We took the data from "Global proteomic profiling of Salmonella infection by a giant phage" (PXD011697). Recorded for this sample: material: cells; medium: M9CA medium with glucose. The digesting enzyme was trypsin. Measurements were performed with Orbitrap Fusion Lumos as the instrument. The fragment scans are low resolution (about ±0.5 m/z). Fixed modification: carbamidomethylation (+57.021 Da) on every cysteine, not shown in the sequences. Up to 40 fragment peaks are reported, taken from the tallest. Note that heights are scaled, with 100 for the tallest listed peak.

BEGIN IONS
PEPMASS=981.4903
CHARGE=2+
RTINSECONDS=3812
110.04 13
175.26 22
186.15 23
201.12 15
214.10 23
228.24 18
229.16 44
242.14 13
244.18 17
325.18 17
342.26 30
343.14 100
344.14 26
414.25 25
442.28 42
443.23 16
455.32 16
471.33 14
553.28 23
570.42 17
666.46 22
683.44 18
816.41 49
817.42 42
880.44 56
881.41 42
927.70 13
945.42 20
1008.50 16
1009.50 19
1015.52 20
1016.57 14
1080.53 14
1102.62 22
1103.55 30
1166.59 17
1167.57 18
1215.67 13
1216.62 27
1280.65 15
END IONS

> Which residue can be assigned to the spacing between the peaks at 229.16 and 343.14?
Spacing 113.98 -> asparagine (N), residue mass 114.04.

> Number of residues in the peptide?
A total of 17 residues.

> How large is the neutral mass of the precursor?
By the relation M = (m/z − 1.00728) × 2, M is 1960.966 Da.

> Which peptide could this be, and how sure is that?
* VENVQILSAQPANM[Oxidation]FER [99%]

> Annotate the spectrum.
{"175.26": "y1", "880.44": "y7", "1008.50": "y8", "1166.59": "y10", "229.16": "b2", "343.14": "b3", "442.28": "b4", "570.42": "b5", "683.44": "b6", "325.18": "b3-H2O", "553.28": "b5-NH3", "666.46": "b6-NH3", "201.12": "a2", "414.25": "a4", "443.23": "b4 isotope"}

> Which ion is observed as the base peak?
m/z: 343.14 | Ion: b3 | Description: the first 3 residues (VEN), charge 1+

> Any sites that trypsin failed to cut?
No.

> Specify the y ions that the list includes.
y1, y7, y8 and y10.